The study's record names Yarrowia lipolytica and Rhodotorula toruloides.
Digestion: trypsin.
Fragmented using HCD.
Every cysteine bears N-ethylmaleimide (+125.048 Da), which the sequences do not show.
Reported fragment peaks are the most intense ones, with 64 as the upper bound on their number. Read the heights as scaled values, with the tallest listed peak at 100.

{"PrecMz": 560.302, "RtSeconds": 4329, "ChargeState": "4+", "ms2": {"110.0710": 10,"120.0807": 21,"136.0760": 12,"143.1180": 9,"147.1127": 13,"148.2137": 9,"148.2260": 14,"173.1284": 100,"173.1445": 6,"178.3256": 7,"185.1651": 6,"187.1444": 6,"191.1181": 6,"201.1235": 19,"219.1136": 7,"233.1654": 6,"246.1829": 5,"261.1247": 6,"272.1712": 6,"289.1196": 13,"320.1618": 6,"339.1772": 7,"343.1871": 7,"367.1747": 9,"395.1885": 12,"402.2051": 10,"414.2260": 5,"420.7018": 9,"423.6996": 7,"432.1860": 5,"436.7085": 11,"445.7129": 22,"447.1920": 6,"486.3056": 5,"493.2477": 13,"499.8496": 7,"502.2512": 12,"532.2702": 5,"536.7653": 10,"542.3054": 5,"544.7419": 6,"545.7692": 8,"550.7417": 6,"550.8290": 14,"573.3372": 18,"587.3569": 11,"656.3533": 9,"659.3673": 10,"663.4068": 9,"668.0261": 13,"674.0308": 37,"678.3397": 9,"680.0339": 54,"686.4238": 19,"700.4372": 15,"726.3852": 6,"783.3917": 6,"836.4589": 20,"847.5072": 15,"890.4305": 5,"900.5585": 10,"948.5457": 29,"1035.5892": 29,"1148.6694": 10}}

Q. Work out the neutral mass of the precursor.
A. 2237.179 Da; that is (m/z − 1.00728) times 4.

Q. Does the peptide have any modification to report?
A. No modifications to list.

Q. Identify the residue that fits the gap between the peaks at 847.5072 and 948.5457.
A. Between the peaks lies a gap of 101.0385, matching threonine (T), for which the residue mass is 101.0477.

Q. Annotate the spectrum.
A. 110.0710 (immonium H), 120.0807 (immonium F), 147.1127 (y1), 173.1284 (a2), 201.1235 (b2), 246.1829 (y2), 367.1747 (int ASAH), 536.7653 (b11-H2O^2), 545.7692 (b11^2), 587.3569 (y5), 656.3533 (y18^3), 680.0339 (y19^3), 700.4372 (y6), 836.4589 (y15^2), 847.5072 (y7), 948.5457 (y8), 1035.5892 (y9), 1148.6694 (y10)

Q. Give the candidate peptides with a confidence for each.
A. SLASAHPTSHTLSTFLNNLVK
Confidence: 0.99
Lower-ranked matches: nothing close

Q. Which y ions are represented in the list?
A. y1, y2, y5, y6, y7, y8, y9, y10, y15, y18 and y19.

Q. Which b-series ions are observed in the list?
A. b2 and b11.

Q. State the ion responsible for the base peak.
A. Assignment for m/z 173.1284: a2, i.e. the first 2 residues (SL), charge 1+, minus CO.

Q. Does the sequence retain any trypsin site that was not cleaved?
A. None.